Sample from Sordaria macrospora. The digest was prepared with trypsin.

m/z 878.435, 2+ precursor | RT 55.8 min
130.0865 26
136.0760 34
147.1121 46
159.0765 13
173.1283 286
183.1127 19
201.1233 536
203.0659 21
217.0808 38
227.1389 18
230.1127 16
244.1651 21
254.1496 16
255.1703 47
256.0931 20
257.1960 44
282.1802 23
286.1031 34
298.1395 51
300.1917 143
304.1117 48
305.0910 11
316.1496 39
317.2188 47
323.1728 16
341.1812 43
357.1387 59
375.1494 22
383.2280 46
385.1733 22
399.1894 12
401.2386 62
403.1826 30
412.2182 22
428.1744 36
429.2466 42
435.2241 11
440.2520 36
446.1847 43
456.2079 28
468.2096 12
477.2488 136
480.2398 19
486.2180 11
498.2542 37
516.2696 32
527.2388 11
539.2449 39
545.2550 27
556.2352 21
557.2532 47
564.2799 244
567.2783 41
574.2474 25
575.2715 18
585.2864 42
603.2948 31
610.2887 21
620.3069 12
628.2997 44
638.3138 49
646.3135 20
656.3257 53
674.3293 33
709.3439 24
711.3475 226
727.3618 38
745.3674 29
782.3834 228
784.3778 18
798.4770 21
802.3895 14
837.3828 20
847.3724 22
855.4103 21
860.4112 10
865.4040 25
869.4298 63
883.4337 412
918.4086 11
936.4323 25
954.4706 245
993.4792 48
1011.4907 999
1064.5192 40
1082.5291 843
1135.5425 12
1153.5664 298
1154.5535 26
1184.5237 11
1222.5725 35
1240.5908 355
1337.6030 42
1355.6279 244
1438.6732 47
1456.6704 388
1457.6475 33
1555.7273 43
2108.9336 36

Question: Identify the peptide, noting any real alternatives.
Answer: SLVTDSAAGATAFSC(+57.02)GLK, probability 99%

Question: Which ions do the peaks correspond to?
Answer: y1 = 147.1121, y3 = 317.2188, y4 = 477.2488, y5 = 564.2799, y6 = 711.3475, y7 = 782.3834, y8 = 883.4337, y9 = 954.4706, y10 = 1011.4907, y11 = 1082.5291, y12 = 1153.5664, y13 = 1240.5908, y14 = 1355.6279, y15 = 1456.6704, y16 = 1555.7273, b2 = 201.1233, b3 = 300.1917, b4 = 401.2386, b5 = 516.2696, b6 = 603.2948, b7 = 674.3293, b8 = 745.3674, b9 = 802.3895, y1-NH3 = 130.0865, y10-H2O = 993.4792, y11-H2O = 1064.5192, y12-H2O = 1135.5425, y13-H2O = 1222.5725, y14-H2O = 1337.6030, y15-H2O = 1438.6732, b2-H2O = 183.1127, b3-H2O = 282.1802, b4-H2O = 383.2280, b5-H2O = 498.2542, b6-H2O = 585.2864, b7-H2O = 656.3257, b8-H2O = 727.3618, b9-H2O = 784.3778, b10-H2O = 855.4103, a2 = 173.1283, p-H2O^2+ = 869.4298, int(SA) = 159.0765, int(DS) = 203.0659, int(TD) = 217.0808, int(SAA) = 230.1127, int(TDS-H2O) = 286.1031, int(VTD-H2O) = 298.1395, int(TDS) = 304.1117, int(SC(+57.02)G) = 305.0910, int(VTD) = 316.1496, int(TDSA) = 375.1494, int(VTDS) = 403.1826

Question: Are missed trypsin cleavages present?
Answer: There are none.